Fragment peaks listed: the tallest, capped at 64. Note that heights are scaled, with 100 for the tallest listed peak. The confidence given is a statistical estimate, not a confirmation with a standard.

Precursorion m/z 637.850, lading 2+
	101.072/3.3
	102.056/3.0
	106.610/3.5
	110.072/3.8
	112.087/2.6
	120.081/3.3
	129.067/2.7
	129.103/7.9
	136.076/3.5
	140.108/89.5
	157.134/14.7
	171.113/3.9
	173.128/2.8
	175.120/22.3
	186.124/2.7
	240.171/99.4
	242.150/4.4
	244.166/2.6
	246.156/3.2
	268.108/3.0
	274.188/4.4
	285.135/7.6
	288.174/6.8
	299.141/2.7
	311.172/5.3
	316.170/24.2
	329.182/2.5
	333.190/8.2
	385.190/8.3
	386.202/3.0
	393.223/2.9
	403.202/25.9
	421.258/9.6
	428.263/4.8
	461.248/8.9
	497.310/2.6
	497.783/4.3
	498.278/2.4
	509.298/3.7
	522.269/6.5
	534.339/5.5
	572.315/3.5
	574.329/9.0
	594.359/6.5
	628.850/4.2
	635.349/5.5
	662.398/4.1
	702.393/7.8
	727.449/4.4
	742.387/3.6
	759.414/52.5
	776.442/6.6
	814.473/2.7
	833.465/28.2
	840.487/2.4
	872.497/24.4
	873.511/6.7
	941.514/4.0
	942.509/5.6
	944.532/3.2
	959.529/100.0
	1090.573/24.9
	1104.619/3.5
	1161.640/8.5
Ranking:
1. K(prop)MSLGQLQSAR | probable, 85%
Modified residues: propionylation on K1; Chemical formula: C53H95N17O17S; Backbone bonds with an ion: 10 of 10; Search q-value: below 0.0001; Protein's organism: Homo sapiens; Precursor neutral mass: 1273.685 Da; Order not fixed by the main ion series: none
Annotation: 175.120 (y1), 246.156 (y2), 333.190 (y3), 461.248 (y4), 574.329 (y5), 702.393 (y6), 759.414 (y7), 872.497 (y8), 959.529 (y9), 1090.573 (y10), 316.170 (b2), 403.202 (b3), 942.509 (b8), 742.387 (y7-NH3), 941.514 (y9-H2O), 299.141 (b2-NH3), 385.190 (b3-H2O), 498.278 (b4-H2O), 157.134 (a1), 288.174 (a2), 628.850 (prec-H2O 2+), 171.113 (LG internal), 242.150 (QL internal), 311.172 (LQS-H2O internal), 329.182 (LQS internal), 386.202 (SLGQ internal), 101.072 (immonium Q), 112.087 (immonium R-NH3)

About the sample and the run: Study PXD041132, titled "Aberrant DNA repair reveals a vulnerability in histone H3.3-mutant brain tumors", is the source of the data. Sample: Homo sapiens. Sample details: strain: U2OS; material: cells (histone gel bands from total extract). Digested with trypsin. Acquired on Q Exactive HF with HCD.